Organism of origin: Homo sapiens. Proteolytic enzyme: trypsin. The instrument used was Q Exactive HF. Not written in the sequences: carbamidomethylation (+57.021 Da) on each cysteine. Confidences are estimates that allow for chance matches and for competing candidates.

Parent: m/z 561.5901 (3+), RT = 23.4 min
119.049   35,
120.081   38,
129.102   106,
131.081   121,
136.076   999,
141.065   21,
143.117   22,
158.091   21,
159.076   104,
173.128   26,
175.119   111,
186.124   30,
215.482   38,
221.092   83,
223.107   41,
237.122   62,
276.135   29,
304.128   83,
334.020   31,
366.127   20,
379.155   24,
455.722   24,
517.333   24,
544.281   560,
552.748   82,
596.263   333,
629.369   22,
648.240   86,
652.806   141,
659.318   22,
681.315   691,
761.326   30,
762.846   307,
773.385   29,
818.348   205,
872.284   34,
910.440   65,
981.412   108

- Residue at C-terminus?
  R, that is, arginine.

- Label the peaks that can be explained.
  y1+ +R: 175.119
y5+: 544.281
y6+ +D: 659.318
y9++ +CQ(deam)R: 552.748
y10++ +S: 596.263
y11++ +L: 652.806
y12++ +G: 681.315
y13++ +Y: 762.846
b2+ +GT: 159.076
b4+ +YG: 379.155
y1-NH3+: 158.091
b2-H2O+: 141.065
b3-H2O+: 304.128
a2+: 131.081
int YG: 221.092
Y immonium: 136.076

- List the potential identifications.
  1. GTYGLSCQ(deam)RDPNTGR	98%

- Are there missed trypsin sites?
  Missed cleavages: 1; C-terminal to R9.